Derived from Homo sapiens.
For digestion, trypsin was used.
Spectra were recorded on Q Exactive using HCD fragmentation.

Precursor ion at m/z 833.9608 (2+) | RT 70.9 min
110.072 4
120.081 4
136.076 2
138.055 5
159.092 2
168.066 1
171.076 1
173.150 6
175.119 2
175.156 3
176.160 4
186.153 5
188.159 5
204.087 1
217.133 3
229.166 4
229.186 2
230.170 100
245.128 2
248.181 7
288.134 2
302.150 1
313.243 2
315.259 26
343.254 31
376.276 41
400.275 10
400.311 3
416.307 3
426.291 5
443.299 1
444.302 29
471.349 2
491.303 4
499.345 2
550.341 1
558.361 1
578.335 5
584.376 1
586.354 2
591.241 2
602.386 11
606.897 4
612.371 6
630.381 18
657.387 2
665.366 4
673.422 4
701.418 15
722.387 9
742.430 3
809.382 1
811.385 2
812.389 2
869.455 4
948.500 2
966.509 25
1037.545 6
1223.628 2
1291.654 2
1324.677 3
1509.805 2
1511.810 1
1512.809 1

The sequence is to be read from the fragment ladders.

Taking the precursor at m/z 833.9608 with its charge of 2+, we get a neutral mass of 1665.907 Da.

y series, read from the C-terminus, starting from water plus a proton (19.018):
y1 376.276: +357.258 = K(+229.16)
y2 491.303: +115.027 = D
y3 578.335: +87.032 = S
y4 665.366: +87.031 = S
y5 722.387: +57.021 = G
y6 869.455: +147.068 = F
y7 966.509: +97.054 = P
y8 1037.545: +71.036 = A
y9 1223.628: +186.083 = W
y10 1324.677: +101.049 = T
Subtracting the last y ion from MH+: 342.24 = L/I with the terminal +229.16

The b ions, taken from the N-terminus, build up from a proton (1.007):
b1 343.254: +342.247 = L/I with the terminal +229.16
b2 444.302: +101.048 = T
b3 630.381: +186.079 = W
b4 701.418: +71.037 = A
b 1291.654: +590.236 = a gap that this step does not resolve
Last b ion to MH+ minus water: 357.25 = K(+229.16)

We match the spectrum to (+229.16)-ITWAPFGSSDK(+229.16), calculated mass 1665.913 Da. The ladders do not distinguish L from I.

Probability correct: 0.99
Matched peaks:
- 376.28: y1
- 491.30: y2
- 578.34: y3
- 665.37: y4
- 722.39: y5
- 869.46: y6
- 966.51: y7
- 1037.55: y8
- 1223.63: y9
- 1324.68: y10
- 343.25: b1
- 444.30: b2
- 630.38: b3
- 701.42: b4
- 1291.65: b10
- 948.50: y7-H2O
- 426.29: b2-H2O
- 612.37: b3-H2O
- 315.26: a1
- 416.31: a2
- 602.39: a3
- 673.42: a4
- 217.13: internal PF-CO
- 245.13: internal PF
- 288.13: internal TW
- 302.15: internal PFG
- 591.24: internal PFGSSD
- 120.08: Imm-F
- 159.09: Imm-W
- 230.17: tag ion